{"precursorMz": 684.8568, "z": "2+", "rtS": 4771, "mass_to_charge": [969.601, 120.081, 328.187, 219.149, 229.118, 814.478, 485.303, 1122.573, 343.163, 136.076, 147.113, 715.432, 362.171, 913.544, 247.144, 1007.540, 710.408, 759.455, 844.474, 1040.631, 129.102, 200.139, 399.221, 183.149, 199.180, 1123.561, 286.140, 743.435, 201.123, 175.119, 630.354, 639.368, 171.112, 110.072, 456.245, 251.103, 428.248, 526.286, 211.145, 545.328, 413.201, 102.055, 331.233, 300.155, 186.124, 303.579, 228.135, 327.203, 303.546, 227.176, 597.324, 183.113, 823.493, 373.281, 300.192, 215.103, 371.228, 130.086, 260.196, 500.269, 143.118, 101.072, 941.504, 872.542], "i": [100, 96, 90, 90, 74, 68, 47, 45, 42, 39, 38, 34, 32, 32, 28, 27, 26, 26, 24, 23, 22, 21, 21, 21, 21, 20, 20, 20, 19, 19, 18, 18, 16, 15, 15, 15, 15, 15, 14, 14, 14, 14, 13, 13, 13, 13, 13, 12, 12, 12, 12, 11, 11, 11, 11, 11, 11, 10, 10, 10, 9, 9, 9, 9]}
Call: VFDYEGLGDLLK - very high, 99%
Monoisotopic mass: 1367.6973 Da
Bonds covered: 8 of 11
Protein: Dedicator of cytokinesis 5 (DOCK5, A0A3Q1MC59)
Position in protein: 1332-1343
Observed mass: 1367.699 Da
Annotated peaks:
immonium F: 120.081
a2: 219.149
y10: 1122.573
GLGD internal: 343.163
immonium Y: 136.076
y1: 147.113
y7: 715.432
b3: 362.171
b2: 247.144
y9: 1007.540
y8: 844.474
y1-18: 129.102
LGD internal: 286.140
y5: 545.328
immonium E: 102.055
EGL internal: 300.155
GLG internal: 228.135
y3: 373.281
y1-17: 130.086
y2: 260.196
Probable co-eluting peptide: LDVAPISDIIAIK, charge 2, m/z 684.41; its peaks: b2 229.118, b3 328.187, y3 331.233, b4 399.221, y7 759.455, y8 872.542, y9 969.601, y10 1040.631

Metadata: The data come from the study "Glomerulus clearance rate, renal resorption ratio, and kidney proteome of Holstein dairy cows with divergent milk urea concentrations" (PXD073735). The sample material stems from Bos taurus. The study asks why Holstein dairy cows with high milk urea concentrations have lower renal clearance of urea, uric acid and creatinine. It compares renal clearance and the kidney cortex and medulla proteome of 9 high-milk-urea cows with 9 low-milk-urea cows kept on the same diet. Recorded for this sample: strain: German Holstein; material: kidney cortex and medulla; medium: total mixed ration, 15% crude protein. The protein sample was treated with trypsin for digestion. The spectra were recorded on Q Exactive HF.